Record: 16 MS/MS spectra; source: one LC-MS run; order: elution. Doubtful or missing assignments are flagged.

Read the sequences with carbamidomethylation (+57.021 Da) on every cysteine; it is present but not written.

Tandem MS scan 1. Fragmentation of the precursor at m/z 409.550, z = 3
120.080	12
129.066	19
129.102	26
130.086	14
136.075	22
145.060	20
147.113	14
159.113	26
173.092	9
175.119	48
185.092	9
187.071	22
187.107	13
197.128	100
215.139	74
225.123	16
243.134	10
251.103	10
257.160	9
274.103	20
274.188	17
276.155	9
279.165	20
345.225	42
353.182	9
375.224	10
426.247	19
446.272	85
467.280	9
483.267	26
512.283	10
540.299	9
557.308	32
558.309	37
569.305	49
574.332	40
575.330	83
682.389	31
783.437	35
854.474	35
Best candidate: VSGEATIGHVEK
Reliability: 99%
Alternative assignments: n/a
Annotation: 129.10 (y1-H2O), 130.09 (y1-NH3), 147.11 (y1), 159.11 (a2), 187.11 (b2), 274.10 (internal-SGE), 276.16 (y2), 375.22 (y3), 512.28 (y4), 569.31 (y5), 682.39 (y6), 783.44 (y7), 854.47 (y8)

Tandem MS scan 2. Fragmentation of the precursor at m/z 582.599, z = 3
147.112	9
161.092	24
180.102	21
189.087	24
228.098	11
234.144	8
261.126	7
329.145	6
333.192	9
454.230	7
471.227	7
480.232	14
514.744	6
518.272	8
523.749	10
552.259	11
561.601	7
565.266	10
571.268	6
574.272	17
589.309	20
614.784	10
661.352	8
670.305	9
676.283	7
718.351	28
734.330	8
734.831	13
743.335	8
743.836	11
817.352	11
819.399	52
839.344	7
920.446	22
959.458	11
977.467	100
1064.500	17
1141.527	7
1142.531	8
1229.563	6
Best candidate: IM(ox)EQSPDMHNAEISK
Reliability: 99%
Alternative assignments: n/a
Annotation: 147.11 (y1), 234.14 (y2), 261.13 (b2), 454.23 (b4-CH4SO), 571.27 (y10^2), 614.78 (y11^2), 661.35 (y6), 670.31 (y12-NH3^2), 734.33 (y13-H2O^2), 734.83 (y13-H2O^2+i), 743.34 (y13^2), 743.84 (y13^2+i), 1141.53 (y10), 1142.53 (y10+i)

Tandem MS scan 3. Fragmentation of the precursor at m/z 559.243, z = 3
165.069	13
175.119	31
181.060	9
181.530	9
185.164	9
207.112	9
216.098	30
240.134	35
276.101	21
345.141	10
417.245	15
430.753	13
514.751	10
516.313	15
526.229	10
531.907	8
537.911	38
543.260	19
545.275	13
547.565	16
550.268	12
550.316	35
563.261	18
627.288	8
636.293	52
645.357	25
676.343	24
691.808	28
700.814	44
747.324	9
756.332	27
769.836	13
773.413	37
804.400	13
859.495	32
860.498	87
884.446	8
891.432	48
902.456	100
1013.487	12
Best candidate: M(ox)QEGEGHSQLCLDR
Reliability: 99%
Alternative assignments: n/a
Annotation: 175.12 (y1), 276.10 (b2), 514.75 (y8^2), 537.91 (precursor-CH4SO^3), 543.26 (y9^2), 563.26 (y4), 627.29 (y11-H2O^2), 636.29 (y11^2), 676.34 (y5), 691.81 (y12-H2O^2), 700.81 (y12^2), 756.33 (y13-NH3^2), 804.40 (y6), 891.43 (y7)

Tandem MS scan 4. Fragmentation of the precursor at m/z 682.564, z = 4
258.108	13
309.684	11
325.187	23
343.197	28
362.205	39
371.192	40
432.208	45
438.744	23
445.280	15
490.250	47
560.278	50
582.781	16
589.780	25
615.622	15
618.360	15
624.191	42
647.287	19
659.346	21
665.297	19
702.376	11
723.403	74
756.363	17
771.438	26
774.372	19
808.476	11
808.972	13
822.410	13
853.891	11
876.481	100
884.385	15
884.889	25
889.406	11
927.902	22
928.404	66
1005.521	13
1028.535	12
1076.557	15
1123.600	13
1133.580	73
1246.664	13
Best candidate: RATSPSSSVSGDFDDGHHSVSTPGPSR
Reliability: 60%
Alternative assignments: n/a
Annotation: 756.36 (b8-H2O), 774.37 (b8), 884.39 (y17^2), 884.89 (y17^2+i), 927.90 (y18^2)

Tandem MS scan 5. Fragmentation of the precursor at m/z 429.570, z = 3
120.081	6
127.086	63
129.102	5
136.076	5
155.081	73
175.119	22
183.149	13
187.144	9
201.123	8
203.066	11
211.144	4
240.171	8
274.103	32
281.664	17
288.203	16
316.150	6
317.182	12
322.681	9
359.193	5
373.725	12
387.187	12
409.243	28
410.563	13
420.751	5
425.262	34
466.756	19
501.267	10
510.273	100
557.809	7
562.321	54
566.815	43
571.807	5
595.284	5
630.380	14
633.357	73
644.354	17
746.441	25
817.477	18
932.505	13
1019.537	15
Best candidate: GPISDALAHHLR
Reliability: 99%
Alternative assignments: n/a
Annotation: 127.09 (a2), 155.08 (b2), 175.12 (y1), 183.15 (internal-PI-CO), 201.12 (internal-IS), 203.07 (internal-SD), 211.14 (internal-PI), 240.17 (a3), 274.10 (internal-SDA), 281.66 (y4^2), 288.20 (y2), 316.15 (internal-ISD), 317.18 (y5^2), 373.73 (y6^2), 387.19 (internal-ISDA), 409.24 (y7^2), 410.56 (y11^3), 425.26 (y3), 466.76 (y8^2), 501.27 (y9-H2O^2), 510.27 (y9^2), 557.81 (y10-H2O^2), 562.32 (y4), 566.82 (y10^2), 633.36 (y5), 746.44 (y6), 817.48 (y7), 932.51 (y8), 1019.54 (y9)

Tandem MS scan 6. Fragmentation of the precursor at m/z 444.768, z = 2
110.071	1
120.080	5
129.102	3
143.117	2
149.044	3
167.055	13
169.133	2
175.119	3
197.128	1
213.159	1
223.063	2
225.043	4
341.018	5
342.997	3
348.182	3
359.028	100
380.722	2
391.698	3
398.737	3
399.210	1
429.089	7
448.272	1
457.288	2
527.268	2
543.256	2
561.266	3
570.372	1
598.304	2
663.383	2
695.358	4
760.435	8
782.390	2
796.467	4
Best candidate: KPLDLFR
Reliability: 90%
Alternative assignments: n/a
Annotation: 120.08 (Imm-F), 175.12 (y1), 380.72 (y6^2), 663.38 (y5), 760.44 (y6)
Probably mixed in: ESSKFPFGISPAQSHR (4+), giving 399.21 (y3), 527.27 (y4), 598.30 (y5), 695.36 (y6), 782.39 (y7)

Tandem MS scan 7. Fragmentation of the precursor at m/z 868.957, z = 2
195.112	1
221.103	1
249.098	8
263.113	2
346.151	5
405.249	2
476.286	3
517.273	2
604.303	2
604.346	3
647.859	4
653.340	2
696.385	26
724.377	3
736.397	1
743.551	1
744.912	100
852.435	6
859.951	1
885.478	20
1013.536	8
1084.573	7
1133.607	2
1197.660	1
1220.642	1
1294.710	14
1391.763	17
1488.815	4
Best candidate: (pyro)-QHPPPLAQPALSPASSR
Reliability: 99%
Alternative assignments: n/a
Annotation: 195.11 (internal-PP), 221.10 (a2), 249.10 (b2), 346.15 (b3), 405.25 (internal-PPPL), 476.29 (internal-PPPLA), 517.27 (y5), 604.30 (y6), 604.35 (internal-PPPLAQ), 647.86 (y13^2), 653.34 (b6), 696.39 (y14^2), 724.38 (b7), 736.40 (y15-NH3^2), 744.91 (y15^2), 852.44 (b8), 859.95 (precursor-H2O^2), 885.48 (y9), 1013.54 (y10), 1084.57 (y11), 1133.61 (b11), 1197.66 (y12), 1220.64 (b12), 1294.71 (y13), 1391.76 (y14), 1488.82 (y15)

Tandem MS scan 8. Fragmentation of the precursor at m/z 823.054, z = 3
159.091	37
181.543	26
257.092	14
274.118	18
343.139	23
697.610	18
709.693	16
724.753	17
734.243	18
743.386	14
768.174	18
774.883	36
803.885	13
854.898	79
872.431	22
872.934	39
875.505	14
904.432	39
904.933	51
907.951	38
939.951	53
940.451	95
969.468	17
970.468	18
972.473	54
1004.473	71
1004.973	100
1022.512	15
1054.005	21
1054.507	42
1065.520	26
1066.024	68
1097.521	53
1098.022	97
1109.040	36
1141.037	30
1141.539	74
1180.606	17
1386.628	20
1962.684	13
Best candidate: WSSVEAVCGYGSQEALPM(ox)RPAR
Reliability: 90%
Alternative assignments: n/a
Annotation: 159.09 (Imm-W), 274.12 (b2), 343.14 (b3-H2O), 774.88 (y14^2), 854.90 (y15^2), 872.43 (y16-CH4SO^2), 872.93 (y16-CH4SO^2+i), 904.43 (y16^2), 904.93 (y16^2+i), 907.95 (y17-CH4SO^2), 939.95 (y17^2), 940.45 (y17^2+i), 972.47 (y18-CH4SO^2), 1004.47 (y18^2), 1004.97 (y18^2+i), 1054.01 (y19^2), 1054.51 (y19^2+i), 1065.52 (y20-CH4SO^2), 1097.52 (y20^2), 1098.02 (y20^2+i), 1109.04 (y21-CH4SO^2), 1141.04 (y21^2), 1141.54 (y21^2+i)

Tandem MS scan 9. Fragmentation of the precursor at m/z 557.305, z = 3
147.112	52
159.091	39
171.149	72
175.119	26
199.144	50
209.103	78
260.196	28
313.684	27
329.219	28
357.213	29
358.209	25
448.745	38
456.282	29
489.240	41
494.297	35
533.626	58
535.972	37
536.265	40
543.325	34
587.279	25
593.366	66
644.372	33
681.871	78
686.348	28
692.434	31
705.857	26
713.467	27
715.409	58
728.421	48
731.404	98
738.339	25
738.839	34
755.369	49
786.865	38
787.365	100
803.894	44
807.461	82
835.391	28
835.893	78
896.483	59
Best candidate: AHVYLCNRPLWLK
Reliability: 90%
Alternative assignments: n/a
Annotation: 147.11 (y1), 159.09 (Imm-W), 209.10 (b2), 260.20 (y2), 533.63 (y12^3), 681.87 (y10^2), 705.86 (b11^2), 731.40 (y11^2)

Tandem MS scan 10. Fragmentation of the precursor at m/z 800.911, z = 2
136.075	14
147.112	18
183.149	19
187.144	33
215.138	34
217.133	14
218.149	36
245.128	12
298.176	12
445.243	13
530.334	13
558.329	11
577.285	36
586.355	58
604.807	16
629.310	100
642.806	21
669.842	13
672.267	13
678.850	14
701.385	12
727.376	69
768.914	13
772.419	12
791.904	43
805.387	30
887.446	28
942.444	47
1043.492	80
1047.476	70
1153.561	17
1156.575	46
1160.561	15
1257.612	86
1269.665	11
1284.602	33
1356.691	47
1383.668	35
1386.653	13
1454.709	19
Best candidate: FPSLLTHNENMVAK
Reliability: 99%
Alternative assignments: n/a
Annotation: 147.11 (y1), 217.13 (a2), 218.15 (y2), 245.13 (b2), 298.18 (internal-PSL), 445.24 (b4), 530.33 (a5), 558.33 (b5), 577.29 (b10^2), 642.81 (b11^2), 669.84 (y12-H2O^2), 678.85 (y12^2), 727.38 (y13^2), 791.90 (precursor-H2O^2), 805.39 (y7), 942.44 (y8), 1043.49 (y9), 1153.56 (b10), 1156.58 (y10), 1269.67 (y11), 1284.60 (b11), 1356.69 (y12), 1383.67 (b12), 1454.71 (b13)
Probably mixed in: TLEPICDADPSALAK (2+), giving 215.14 (b2), 586.36 (y6), 701.39 (y7), 772.42 (y8), 887.45 (y9), 1047.48 (y10), 1160.56 (y11), 1257.61 (y12), 1386.65 (y13)

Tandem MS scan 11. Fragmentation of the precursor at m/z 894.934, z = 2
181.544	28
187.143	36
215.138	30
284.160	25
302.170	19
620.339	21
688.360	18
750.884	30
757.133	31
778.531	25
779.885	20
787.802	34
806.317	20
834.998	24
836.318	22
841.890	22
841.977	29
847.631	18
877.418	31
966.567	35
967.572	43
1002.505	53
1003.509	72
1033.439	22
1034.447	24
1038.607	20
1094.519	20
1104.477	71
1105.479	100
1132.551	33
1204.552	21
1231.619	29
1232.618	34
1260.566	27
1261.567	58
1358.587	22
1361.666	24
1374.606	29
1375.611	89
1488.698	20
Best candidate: SLTINGVADDDALAEER
Reliability: 90%
Alternative assignments: n/a
Annotation: 284.16 (b3-H2O), 302.17 (b3), 688.36 (y6), 1033.44 (y9), 1034.45 (y9+i), 1104.48 (y10), 1260.57 (y12), 1374.61 (y13)

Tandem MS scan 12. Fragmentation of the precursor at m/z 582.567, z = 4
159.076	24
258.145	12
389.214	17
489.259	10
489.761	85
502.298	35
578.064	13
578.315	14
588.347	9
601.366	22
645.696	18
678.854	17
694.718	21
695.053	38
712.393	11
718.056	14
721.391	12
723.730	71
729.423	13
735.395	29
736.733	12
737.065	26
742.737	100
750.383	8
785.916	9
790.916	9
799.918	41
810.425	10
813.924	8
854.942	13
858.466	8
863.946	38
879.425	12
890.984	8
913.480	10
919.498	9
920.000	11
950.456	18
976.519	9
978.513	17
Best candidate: TGSFGDRPARPTLLEQVLNQK
Reliability: 99%
Alternative assignments: n/a
Annotation: 159.08 (b2), 258.15 (y2-NH3), 389.21 (y3), 502.30 (y4), 578.06 (precursor-H2O^4), 578.32 (precursor-NH3^4), 588.35 (y15^3), 601.37 (y5), 645.70 (y17^3), 678.85 (b13^2), 694.72 (y18^3), 695.05 (y18^3+i), 712.39 (y6-NH3), 723.73 (y19^3), 729.42 (y6), 735.40 (b14^2), 742.74 (y20^3), 790.92 (b15-H2O^2), 799.92 (b15^2), 854.94 (b16-H2O^2), 858.47 (y7), 863.95 (b16^2), 913.48 (b17^2)

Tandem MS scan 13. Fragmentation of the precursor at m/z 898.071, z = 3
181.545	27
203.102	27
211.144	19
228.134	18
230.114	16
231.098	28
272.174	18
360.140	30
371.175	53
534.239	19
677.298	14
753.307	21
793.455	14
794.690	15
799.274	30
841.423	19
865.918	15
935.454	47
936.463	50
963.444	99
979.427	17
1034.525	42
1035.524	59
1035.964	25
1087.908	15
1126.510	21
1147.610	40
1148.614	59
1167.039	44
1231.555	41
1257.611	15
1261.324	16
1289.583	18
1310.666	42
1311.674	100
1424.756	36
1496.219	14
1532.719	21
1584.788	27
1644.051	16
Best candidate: TEEYVLDFYDKYYPLESTECK
Reliability: 90%
Alternative assignments: n/a
Annotation: 203.10 (a2), 231.10 (b2), 360.14 (b3), 753.31 (y6), 963.44 (y8), 979.43 (y15^2), 1035.96 (y16^2), 1126.51 (y9), 1167.04 (y18^2), 1231.56 (y19^2), 1289.58 (y10)
Probably mixed in: LPCIYLVDSGGAYLPR (2+), giving 211.14 (b2), 272.17 (y2), 371.18 (b3), 935.45 (y9), 1034.53 (y10), 1147.61 (y11), 1310.67 (y12)

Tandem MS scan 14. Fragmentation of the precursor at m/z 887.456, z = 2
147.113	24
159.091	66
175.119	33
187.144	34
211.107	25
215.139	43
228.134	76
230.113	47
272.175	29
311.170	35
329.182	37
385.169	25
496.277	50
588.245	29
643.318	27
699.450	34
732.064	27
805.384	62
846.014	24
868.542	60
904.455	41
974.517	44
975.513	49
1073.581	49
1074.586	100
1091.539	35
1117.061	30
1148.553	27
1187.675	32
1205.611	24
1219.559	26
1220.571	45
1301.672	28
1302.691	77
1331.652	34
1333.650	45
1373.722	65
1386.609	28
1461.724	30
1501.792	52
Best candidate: ICQADIVEAVDIASAAK
Reliability: 90%
Alternative assignments: n/a
Annotation: 147.11 (y1), 588.25 (b5), 974.52 (y10), 975.51 (y10+i), 1073.58 (y11)

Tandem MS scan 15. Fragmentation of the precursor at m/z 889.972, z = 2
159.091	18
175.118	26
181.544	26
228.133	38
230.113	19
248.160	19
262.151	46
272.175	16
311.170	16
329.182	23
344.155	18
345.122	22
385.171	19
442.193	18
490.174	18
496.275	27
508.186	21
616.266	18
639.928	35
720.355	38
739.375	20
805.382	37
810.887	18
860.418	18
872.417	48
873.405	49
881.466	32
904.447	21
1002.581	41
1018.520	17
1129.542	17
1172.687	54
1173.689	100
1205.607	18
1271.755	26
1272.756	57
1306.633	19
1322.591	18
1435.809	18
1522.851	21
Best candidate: CPSYVGITGILLQETK
Reliability: 90%
Alternative assignments: n/a
Annotation: 248.16 (y2), 329.18 (internal-GITG), 345.12 (b3), 490.17 (b4-H2O), 508.19 (b4), 1002.58 (y9), 1172.69 (y11), 1271.76 (y12)

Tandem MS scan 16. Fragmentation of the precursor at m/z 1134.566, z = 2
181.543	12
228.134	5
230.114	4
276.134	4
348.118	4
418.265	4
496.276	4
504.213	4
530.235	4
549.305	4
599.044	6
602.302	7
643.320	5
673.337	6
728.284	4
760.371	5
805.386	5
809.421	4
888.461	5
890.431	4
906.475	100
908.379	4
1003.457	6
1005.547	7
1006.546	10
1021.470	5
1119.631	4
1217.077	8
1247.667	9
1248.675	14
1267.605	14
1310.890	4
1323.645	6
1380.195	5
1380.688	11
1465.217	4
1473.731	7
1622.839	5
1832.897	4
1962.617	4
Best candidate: ELFQEM(ox)NIELVPPYMIASK
Reliability: 90%
Alternative assignments: n/a
Annotation: 228.13 (internal-NI), 276.13 (internal-FQ), 418.27 (y4), 504.21 (internal-EM(ox)NI), 549.31 (y5), 602.30 (internal-PPYMI), 673.34 (internal-PPYMIA), 809.42 (y7), 888.46 (y8-H2O), 906.48 (y8), 908.38 (b7), 1003.46 (b8-H2O), 1005.55 (y9), 1021.47 (b8), 1247.67 (y11), 1248.68 (y11+i)

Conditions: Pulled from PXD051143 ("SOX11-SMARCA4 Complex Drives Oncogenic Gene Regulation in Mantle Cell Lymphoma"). The sample analysed here came from Homo sapiens. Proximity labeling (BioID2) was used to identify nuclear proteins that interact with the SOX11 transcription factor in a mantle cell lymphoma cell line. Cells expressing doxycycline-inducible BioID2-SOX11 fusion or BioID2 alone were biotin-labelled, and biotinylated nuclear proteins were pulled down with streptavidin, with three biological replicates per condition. Enzymatic digestion was performed using trypsin. Instrument: Orbitrap Fusion Lumos; fragmentation: HCD.